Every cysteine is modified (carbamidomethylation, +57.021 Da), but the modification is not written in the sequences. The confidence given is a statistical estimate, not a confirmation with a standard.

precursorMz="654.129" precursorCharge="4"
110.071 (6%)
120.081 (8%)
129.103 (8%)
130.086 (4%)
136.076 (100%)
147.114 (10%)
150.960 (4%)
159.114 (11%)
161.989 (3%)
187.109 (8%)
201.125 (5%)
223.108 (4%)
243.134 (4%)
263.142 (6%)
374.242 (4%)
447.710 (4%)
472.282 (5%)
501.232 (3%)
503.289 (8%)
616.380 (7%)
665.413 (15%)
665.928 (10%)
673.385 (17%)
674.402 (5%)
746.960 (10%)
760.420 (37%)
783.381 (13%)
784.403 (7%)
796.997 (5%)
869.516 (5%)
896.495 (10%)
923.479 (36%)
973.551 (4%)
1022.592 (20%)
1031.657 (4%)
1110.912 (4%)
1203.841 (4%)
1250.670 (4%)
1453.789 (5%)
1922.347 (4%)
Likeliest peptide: LLADLARRLGLHYVVYSGLENIK
Match confidence: 0.90
PTMs: none; Molecular formula: C120H197N33O32; Theoretical neutral mass: 2612.4802 Da; From protein: NmrA-like family domain-containing protein 1 (NMRAL1, Q9HBL8); Protein's organism: Homo sapiens; Residues whose order the peaks leave open: L1-H12, Y13-V15, G18-L19, N21-I22
Fragment assignments:
110.071  imm. H
129.103  y1-H2O
130.086  y1-NH3
136.076  imm. Y
147.114  y1
243.134  int LE
263.142  int YV
374.242  y3
503.289  y4
665.413  b12++
673.385  y6
760.420  y7
923.479  y8

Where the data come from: Origin (species): Homo sapiens. Protease: trypsin. Fragmented by HCD.